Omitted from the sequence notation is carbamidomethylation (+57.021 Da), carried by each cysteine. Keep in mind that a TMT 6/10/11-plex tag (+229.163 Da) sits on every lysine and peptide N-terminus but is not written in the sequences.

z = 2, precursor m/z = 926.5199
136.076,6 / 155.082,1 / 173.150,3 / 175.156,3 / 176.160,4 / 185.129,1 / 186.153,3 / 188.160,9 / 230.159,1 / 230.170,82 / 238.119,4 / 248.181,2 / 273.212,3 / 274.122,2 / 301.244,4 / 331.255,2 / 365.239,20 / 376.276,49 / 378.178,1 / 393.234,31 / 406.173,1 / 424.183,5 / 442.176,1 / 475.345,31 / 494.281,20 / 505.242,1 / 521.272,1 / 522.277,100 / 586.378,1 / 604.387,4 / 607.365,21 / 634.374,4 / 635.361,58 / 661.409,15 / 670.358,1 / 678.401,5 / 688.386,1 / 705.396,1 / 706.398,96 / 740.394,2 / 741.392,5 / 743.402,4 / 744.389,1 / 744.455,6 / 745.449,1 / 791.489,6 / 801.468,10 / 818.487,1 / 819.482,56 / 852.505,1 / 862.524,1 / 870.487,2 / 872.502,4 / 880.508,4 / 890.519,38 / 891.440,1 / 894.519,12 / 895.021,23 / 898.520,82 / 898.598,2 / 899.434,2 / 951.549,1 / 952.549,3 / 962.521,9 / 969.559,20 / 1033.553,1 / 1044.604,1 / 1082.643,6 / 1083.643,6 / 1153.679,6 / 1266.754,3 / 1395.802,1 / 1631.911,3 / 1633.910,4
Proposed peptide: YEIALAPGM[Oxidation]GEVK - confident
Monoisotopic mass: 1851.0218 Da; Mass error: +1.9 ppm; Backbone bonds with an ion: 10 of 12; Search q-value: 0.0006; Protein's organism: Mus musculus
Peak annotations: 376.276 is y1, 475.345 is y2, 604.387 is y3, 661.409 is y4, 962.521 is y7, 1033.553 is y8, 393.234 is b1, 522.277 is b2, 635.361 is b3, 706.398 is b4, 819.482 is b5, 890.519 is b6, 586.378 is y3-18, 898.520 is y7-64, 1082.643 is y9-64, 1153.679 is y10-64, 1395.802 is y12-64, 688.386 is b4-18, 801.468 is b5-18, 872.502 is b6-18, 969.559 is b7-18, 365.239 is a1, 494.281 is a2, 607.365 is a3, 678.401 is a4, 791.489 is a5, 862.524 is a6, 894.519 is prec-64^2, 155.082 is int PG, 185.129 is int IA, 136.076 is Imm-Y, 230.170 is cleaved tag, 895.021 is prec-64^2 isotope, 1083.643 is y9-64 isotope

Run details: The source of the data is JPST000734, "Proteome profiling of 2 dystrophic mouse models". Biological source: Mus musculus. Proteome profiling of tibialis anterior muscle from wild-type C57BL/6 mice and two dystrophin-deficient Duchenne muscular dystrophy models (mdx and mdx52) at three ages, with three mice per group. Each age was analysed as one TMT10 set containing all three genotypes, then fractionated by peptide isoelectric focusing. Sample details: strain: C57BL/6 background; material: tibialis anterior muscle; health: mixed: healthy and Duchenne muscular dystrophy models; time: 16 weeks of age; multiplexed genotypes: wild type, mdx, mdx52 (3 mice each); fraction: IEF fraction 48. Digestion was done with trypsin. The instrument was Q Exactive, and the fragmentation method was HCD.